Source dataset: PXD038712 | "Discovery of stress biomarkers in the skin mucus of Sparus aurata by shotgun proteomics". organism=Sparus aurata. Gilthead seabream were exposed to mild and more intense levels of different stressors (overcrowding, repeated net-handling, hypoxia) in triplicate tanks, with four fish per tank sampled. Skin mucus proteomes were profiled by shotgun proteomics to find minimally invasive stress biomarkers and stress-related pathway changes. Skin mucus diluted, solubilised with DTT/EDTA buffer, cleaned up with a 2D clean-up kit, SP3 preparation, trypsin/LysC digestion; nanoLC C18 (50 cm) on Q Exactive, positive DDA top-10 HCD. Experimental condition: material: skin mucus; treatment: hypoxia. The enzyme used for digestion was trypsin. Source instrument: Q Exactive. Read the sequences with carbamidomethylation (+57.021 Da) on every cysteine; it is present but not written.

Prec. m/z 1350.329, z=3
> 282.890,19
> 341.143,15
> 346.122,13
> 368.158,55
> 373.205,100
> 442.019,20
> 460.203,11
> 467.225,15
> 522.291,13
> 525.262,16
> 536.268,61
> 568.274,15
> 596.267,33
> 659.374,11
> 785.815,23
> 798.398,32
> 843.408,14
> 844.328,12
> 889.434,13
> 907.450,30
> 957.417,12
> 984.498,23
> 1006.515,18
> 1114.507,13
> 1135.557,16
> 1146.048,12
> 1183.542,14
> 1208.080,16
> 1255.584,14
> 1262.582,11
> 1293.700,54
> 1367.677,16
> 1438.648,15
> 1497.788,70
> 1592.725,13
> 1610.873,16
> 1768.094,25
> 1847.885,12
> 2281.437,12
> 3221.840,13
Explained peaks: 341.143 is DPQ internal; 346.122 is SEE internal; 368.158 is b3; 373.205 is y3; 467.225 is b4; 525.262 is PQDAI internal; 536.268 is y4; 568.274 is a5; 596.267 is b5; 659.374 is PVLSVY internal; 798.398 is y6; 889.434 is b8-H2O; 907.450 is b8; 984.498 is y8; 1006.515 is b9; 1135.557 is b10; 1293.700 is y11; 1497.788 is y13; 1610.873 is y14
Sequences that fit:
  GYFVEPTIVETSDPQDAIMSEEIFGPVLSVYVYPEK, 90%
Modified residues: none
Monoisotopic mass: 4047.9591 Da
Matched intensity: 66%
Protein: L-glutamate gamma-semialdehyde dehydrogenase (ALDH4A1, A0A671VPN3)
Position in protein: 207-242
Protein's organism: Sparus aurata
Measured neutral mass: 4047.965 Da